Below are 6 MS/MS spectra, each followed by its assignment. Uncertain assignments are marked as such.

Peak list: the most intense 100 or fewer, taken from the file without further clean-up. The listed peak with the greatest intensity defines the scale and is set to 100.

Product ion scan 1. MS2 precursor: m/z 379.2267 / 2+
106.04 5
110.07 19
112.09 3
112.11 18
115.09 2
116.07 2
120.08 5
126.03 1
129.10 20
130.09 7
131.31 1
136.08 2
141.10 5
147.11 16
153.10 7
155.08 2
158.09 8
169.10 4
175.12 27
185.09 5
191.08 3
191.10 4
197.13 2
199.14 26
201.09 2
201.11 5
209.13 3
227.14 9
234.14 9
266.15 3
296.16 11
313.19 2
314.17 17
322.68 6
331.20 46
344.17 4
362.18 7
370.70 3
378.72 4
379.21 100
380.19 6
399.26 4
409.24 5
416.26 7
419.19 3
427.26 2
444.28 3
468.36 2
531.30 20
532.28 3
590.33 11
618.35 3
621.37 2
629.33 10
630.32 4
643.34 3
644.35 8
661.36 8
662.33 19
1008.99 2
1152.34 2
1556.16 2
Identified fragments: a1 = 112.11 | y1-H2O = 129.10 | y1-NH3 = 130.09 | y1 = 147.11 | PS internal = 185.09 | a2 = 199.14 | b2-H2O = 209.13 | b2 = 227.14 | y2 = 234.14 | b3-H2O = 296.16 | y3-H2O = 313.19 | b3 = 314.17 | y3 = 331.20 | a4 = 399.26 | b4-H2O = 409.24 | b4 = 427.26 | y4 = 444.28 | y6 = 618.35
Interpretation: (+26)-ISSIPSK - very likely, 85%
Precursor error: +0.9 ppm
Backbone bonds with an ion: 6 of 6
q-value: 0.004
Source protein: DUF2795 domain-containing protein (SRIMR7_08380, A0ABY3YW40)

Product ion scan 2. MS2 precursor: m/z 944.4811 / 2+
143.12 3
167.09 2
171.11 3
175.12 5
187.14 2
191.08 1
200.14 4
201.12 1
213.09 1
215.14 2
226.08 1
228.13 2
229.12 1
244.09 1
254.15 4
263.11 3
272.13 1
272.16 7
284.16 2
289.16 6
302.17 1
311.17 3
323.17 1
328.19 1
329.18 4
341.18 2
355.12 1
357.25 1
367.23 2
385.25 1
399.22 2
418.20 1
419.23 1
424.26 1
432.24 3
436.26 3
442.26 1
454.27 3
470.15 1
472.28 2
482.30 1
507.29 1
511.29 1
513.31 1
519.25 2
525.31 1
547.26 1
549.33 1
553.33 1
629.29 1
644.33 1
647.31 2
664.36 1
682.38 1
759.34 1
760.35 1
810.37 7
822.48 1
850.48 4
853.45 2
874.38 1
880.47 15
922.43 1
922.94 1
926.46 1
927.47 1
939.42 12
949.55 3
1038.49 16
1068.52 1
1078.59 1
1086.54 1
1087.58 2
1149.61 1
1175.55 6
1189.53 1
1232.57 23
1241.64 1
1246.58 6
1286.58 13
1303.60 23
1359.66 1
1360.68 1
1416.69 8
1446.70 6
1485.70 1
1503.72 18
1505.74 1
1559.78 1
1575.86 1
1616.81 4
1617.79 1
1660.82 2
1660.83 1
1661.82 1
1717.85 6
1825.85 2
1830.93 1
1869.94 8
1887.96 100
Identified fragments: a2 = 143.12 | b2 = 171.11 | y1 = 175.12 | IT-CO internal = 187.14 | IS internal = 201.12 | IT internal = 215.14 | EN-H2O internal = 226.08 | VE internal = 229.12 | EN internal = 244.09 | b3-H2O = 254.15 | y2-NH3 = 272.13 | b3 = 272.16 | TIS-H2O internal = 284.16 | y2 = 289.16 | TIS internal = 302.17 | a4 = 357.25 | b4-H2O = 367.23 | b4 = 385.25 | y3 = 418.20 | b5-H2O = 454.27 | b5 = 472.28 | y4 = 519.25 | y5 = 647.31 | y6 = 810.37 | b8 = 850.48 | y7 = 939.42 | b9 = 949.55 | y8 = 1038.49 | b10 = 1078.59 | y9 = 1232.57 | b11 = 1241.64 | y10-NH3 = 1286.58 | y10 = 1303.60 | y11 = 1416.69 | y12-H2O = 1485.70 | y12 = 1503.72 | y13 = 1616.81 | y14 = 1717.85 | y15 = 1830.93 | parent = 1887.96
Interpretation: GITISIAH(cam)VEYQTENR - likely, 75%

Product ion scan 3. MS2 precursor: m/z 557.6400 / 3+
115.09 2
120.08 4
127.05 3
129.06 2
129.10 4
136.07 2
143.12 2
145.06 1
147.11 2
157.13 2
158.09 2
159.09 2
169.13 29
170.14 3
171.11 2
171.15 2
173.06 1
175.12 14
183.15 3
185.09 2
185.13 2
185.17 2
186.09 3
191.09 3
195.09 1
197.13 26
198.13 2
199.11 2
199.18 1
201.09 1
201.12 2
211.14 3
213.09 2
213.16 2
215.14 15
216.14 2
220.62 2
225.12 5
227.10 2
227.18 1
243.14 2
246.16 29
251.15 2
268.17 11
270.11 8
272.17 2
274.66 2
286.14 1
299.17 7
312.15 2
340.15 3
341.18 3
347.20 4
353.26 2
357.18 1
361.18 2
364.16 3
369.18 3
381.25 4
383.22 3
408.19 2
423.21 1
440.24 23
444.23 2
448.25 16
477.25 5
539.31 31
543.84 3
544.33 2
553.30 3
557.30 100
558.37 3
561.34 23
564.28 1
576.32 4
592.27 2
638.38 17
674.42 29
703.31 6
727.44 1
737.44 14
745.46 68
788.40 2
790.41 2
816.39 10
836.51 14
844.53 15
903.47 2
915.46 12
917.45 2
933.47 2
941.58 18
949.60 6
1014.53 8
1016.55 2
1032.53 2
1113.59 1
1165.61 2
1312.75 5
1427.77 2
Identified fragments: y1-NH3 = 158.09 | y1 = 175.12 | a2 = 215.14 | a2 isotope = 216.14 | y4++ = 220.62 | b2-H2O = 225.12 | b2 = 243.14 | y2 = 246.16 | b3-H2O = 340.15 | PEH internal = 364.16 | y3 = 383.22 | y4-NH3 = 423.21 | y4 = 440.24 | PEHL internal = 477.25 | y5 = 539.31 | y10++ = 543.84 | PEHLV internal = 576.32 | y6 = 638.38 | b6-H2O = 703.31 | y7 = 737.44 | b7-H2O = 816.39 | y8 = 836.51 | b8-H2O = 915.46 | b8 = 933.47 | y9 = 949.60 | b9-H2O = 1014.53 | b9 = 1032.53 | b10-H2O = 1113.59 | y12 = 1312.75 | y13 = 1427.77
Interpretation: ELDPEHLVVVVGHAR selected as M+1 - near certain, 99%
Molecular formula: C74H120N22O22
Backbone bonds with an ion: 12 of 14
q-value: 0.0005
Source protein: Bifunctional protein GlmU (glmU, A0ABY3ZA39)

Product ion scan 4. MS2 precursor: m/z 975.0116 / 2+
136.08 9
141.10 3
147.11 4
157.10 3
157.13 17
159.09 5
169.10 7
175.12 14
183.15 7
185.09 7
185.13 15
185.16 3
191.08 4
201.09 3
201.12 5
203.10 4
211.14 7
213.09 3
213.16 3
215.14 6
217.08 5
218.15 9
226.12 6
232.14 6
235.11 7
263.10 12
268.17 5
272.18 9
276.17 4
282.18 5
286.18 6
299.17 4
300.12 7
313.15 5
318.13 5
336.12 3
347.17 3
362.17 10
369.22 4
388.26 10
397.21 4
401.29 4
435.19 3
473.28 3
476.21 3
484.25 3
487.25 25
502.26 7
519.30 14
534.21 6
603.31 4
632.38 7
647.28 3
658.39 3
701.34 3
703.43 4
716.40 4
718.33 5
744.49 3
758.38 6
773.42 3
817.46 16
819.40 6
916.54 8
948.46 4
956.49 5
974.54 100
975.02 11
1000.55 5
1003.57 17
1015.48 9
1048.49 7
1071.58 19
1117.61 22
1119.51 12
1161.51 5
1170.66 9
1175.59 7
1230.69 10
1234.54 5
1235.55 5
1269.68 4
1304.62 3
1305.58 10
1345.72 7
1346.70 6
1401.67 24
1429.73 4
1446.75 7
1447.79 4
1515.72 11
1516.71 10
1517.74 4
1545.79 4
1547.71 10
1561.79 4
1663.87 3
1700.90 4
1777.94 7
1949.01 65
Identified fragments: y1 = 147.11 | a2 = 157.13 | b2 = 185.13 | y2-NH3 = 201.12 | y2 = 218.15 | b3-H2O = 268.17 | b3 = 286.18 | NAL internal = 299.17 | TTD-H2O internal = 300.12 | TTD internal = 318.13 | b4-H2O = 369.22 | y4 = 388.26 | b5-H2O = 484.25 | b5 = 502.26 | y5 = 519.30 | y6 = 632.38 | y7 = 703.43 | b7 = 718.33 | y8 = 817.46 | y9 = 916.54 | y10 = 1003.57 | y11 = 1117.61 | y12 = 1230.69 | y13 = 1345.72 | b14 = 1429.73 | y14 = 1446.75 | y15 = 1561.79
Interpretation: AITTDTDLNSVNALMGLAK selected as M+1 - near certain, 99%
Molecular formula: C82H142N22O30S
Backbone bonds with an ion: 16 of 18
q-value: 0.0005
Source protein: Transcriptional regulator YwtF (ywtF1, A0ABY3YZ55)

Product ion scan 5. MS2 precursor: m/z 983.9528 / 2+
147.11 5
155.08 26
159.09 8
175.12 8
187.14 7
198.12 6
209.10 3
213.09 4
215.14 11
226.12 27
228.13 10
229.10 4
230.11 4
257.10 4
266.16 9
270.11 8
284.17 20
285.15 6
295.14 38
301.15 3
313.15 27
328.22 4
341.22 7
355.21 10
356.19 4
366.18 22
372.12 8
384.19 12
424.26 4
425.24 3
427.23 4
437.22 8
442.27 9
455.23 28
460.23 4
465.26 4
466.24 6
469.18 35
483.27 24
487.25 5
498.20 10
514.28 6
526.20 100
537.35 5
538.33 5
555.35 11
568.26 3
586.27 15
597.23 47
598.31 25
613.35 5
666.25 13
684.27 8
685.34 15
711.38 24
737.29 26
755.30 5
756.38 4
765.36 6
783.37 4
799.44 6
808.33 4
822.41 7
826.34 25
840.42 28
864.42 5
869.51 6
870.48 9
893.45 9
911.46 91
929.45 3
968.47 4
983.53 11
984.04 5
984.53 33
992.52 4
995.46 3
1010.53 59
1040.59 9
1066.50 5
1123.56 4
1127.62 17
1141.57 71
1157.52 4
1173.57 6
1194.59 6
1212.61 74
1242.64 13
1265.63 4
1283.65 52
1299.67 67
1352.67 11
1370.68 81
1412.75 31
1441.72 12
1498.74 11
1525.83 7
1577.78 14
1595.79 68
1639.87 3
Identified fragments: y1 = 147.11 | PG internal = 155.08 | AH internal = 209.10 | DP internal = 213.09 | PGA internal = 226.12 | a2 = 229.10 | ASA internal = 230.11 | b2 = 257.10 | y2-H2O = 266.16 | DPG internal = 270.11 | y2 = 284.17 | ASAA internal = 301.15 | PGAS internal = 313.15 | y3 = 355.21 | b3 = 372.12 | PGASA internal = 384.19 | PGASAA internal = 455.23 | y4-H2O = 465.26 | y4-NH3 = 466.24 | b4 = 469.18 | y4 = 483.27 | a5 = 498.20 | b5 = 526.20 | b6 = 597.23 | b7-H2O = 666.25 | b7 = 684.27 | y6 = 711.38 | b8-H2O = 737.29 | b8 = 755.30 | b9-H2O = 808.33 | y7-H2O = 822.41 | b9 = 826.34 | y7 = 840.42 | y8-H2O = 893.45 | y8 = 911.46 | y9-H2O = 992.52 | y9 = 1010.53 | y10-H2O = 1123.56 | y10 = 1141.57 | y11-H2O = 1194.59 | y11 = 1212.61 | y12-H2O = 1265.63 | y12 = 1283.65 | y13-H2O = 1352.67 | y13 = 1370.68 | y14 = 1441.72 | y15 = 1498.74 | y16-H2O = 1577.78 | y16 = 1595.79
Interpretation: C(pyrocam)LDPGASAAMVAEIDQAHK - likely, 75%

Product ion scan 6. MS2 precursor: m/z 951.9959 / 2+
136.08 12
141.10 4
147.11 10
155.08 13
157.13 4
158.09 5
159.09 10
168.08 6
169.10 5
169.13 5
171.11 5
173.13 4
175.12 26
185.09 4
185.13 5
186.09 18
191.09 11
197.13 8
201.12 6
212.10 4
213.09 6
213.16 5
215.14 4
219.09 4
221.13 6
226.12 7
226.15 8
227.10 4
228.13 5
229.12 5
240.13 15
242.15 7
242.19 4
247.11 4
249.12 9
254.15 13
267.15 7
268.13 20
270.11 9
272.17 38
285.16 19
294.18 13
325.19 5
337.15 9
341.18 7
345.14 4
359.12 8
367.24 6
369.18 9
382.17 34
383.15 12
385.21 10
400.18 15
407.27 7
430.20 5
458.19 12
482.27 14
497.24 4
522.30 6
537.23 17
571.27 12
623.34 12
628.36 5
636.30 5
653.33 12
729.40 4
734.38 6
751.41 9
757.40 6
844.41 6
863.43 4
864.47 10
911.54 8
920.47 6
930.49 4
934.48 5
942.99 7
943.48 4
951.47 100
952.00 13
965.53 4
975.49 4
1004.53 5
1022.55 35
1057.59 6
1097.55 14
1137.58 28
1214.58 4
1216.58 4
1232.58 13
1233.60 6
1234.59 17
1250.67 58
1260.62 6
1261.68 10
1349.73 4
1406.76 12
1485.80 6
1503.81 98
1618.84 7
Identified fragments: y1 = 147.11 | PG internal = 155.08 | a2 = 158.09 | b2-H2O = 168.08 | DP-CO internal = 185.09 | b2 = 186.09 | TL-H2O internal = 197.13 | LN(deam)-CO internal = 201.12 | DP internal = 213.09 | VL internal = 213.16 | TL internal = 215.14 | LN(deam) internal = 229.12 | LQ internal = 242.15 | PGV internal = 254.15 | b3-H2O = 267.15 | b3-NH3 = 268.13 | DPG internal = 270.11 | b3 = 285.16 | y2 = 294.18 | QTD internal = 345.14 | PGVL internal = 367.24 | GVDP internal = 369.18 | b4-H2O = 382.17 | b4-NH3 = 383.15 | GVLN(deam) internal = 385.21 | b4 = 400.18 | y3 = 407.27 | PGVLN(deam) internal = 482.27 | b5 = 497.24 | y4 = 522.30 | b6-NH3 = 537.23 | y5 = 623.34 | b7-NH3 = 636.30 | b7 = 653.33 | y6-NH3 = 734.38 | y6 = 751.41 | b9-H2O = 863.43 | parent-H2O++ = 942.99 | parent++ = 952.00 | y8 = 965.53 | y9 = 1022.55 | y10 = 1137.58 | y11 = 1250.67 | y12 = 1349.73 | y13 = 1406.76 | y14-H2O = 1485.80 | y14 = 1503.81 | y15 = 1618.84
Interpretation: QGVDPGVLN(deam)GTLQTDIFK - near certain, 99%
Molecular formula: C84H135N21O29
Precursor error: +2.0 ppm
Backbone bonds with an ion: 15 of 17
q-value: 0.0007
Source protein: Methylmalonyl-CoA mutase (scpA2, A0ABY3YYR0)

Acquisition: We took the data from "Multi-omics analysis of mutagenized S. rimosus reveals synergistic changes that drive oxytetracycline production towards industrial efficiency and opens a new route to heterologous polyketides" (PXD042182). The sample was sourced from Streptomyces rimosus subsp. rimosus. Proteins were cut into peptides with trypsin. Instrument: Q Exactive HF. Charge deconvolution was applied to those fragments whose charge was readable.